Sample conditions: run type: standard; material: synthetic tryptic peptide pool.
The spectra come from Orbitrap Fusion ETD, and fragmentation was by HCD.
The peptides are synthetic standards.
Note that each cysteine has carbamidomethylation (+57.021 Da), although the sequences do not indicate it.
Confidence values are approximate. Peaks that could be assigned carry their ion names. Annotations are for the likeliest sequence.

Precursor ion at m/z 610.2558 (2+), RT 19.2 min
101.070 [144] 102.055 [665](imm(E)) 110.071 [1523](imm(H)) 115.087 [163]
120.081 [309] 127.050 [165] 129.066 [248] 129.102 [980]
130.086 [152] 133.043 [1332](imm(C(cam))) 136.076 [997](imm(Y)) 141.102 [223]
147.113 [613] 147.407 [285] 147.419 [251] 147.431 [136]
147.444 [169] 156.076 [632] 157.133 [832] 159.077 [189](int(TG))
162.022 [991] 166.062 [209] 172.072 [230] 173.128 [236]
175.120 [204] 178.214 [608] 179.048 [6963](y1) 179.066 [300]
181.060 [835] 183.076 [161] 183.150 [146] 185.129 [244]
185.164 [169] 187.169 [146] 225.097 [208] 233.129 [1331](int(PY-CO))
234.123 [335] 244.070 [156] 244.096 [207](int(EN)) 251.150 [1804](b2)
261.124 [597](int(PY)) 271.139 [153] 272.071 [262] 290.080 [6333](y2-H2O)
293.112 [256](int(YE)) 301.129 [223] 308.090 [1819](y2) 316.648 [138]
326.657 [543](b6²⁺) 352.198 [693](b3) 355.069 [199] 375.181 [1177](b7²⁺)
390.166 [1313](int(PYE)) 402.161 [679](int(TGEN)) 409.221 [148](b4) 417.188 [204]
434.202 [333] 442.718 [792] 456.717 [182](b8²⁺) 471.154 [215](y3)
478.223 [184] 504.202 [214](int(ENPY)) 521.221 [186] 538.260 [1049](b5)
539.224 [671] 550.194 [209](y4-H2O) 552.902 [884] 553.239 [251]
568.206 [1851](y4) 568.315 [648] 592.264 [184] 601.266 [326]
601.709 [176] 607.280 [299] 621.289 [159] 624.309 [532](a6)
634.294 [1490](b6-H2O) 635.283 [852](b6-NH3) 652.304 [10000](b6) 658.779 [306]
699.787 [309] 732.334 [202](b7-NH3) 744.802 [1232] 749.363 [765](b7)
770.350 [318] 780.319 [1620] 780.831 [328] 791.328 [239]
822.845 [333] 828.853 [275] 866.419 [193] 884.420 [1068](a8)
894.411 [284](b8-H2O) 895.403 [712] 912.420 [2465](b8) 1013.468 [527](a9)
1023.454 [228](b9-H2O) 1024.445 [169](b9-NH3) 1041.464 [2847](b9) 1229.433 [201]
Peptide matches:
1. IHTGENPYEC: 0.99
Formula: C51H74N14O19S
Monoisotopic mass: 1218.4975 Da
Mass error: -0.4 ppm
Cleavages seen: 8 of 9
Measured neutral mass: 1218.497 Da
Cleavage: one end was not made by the enzyme
Stretches of unproven order: I1-H2